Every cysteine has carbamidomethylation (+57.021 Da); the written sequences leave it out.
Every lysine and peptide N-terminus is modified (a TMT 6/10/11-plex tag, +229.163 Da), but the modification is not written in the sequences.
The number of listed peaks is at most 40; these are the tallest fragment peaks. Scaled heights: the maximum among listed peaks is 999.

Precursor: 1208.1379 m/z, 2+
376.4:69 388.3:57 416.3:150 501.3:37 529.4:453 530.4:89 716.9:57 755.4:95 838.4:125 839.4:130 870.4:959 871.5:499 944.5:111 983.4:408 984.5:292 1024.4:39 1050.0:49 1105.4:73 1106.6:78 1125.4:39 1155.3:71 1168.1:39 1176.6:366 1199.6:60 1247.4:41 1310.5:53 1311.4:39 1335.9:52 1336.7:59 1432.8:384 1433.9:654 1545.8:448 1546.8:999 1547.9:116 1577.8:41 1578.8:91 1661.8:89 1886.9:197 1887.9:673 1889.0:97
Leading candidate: DAIPEN[+0.9840]LPPLTADFAEDK 99%
Formula: C103[13C]8H173N21[15N]2O36 | Theoretical neutral mass: 2414.2623 Da | Bonds covered: 10 of 17 | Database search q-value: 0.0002 | Protein match: Albumin (ALB, P02769) | Location: 319-336 | Taxon: Bos taurus
Ions assigned: 376.4 -> y1, 838.4 -> y5, 1024.4 -> y7, 1125.4 -> y8, 1335.9 -> y10, 1432.8 -> y11, 716.9 -> y11²⁺, 1545.8 -> y12, 1886.9 -> y15, 944.5 -> y15²⁺, 416.3 -> b2, 529.4 -> b3, 755.4 -> b5, 870.4 -> b6, 983.4 -> b7, 1577.8 -> b13, 388.3 -> a2, 501.3 -> a3, 530.4 -> b3 isotope, 871.5 -> b6 isotope, 984.5 -> b7 isotope

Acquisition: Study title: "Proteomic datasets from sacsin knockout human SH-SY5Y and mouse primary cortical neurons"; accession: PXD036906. Species sampled: Mus musculus. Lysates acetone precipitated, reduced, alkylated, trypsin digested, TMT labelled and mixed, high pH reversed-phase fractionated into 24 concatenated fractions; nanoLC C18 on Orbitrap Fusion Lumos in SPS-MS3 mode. The peptides result from digestion with trypsin. Fragmentation type: CID. Low-resolution MS/MS; allow 0.5 m/z on fragment masses.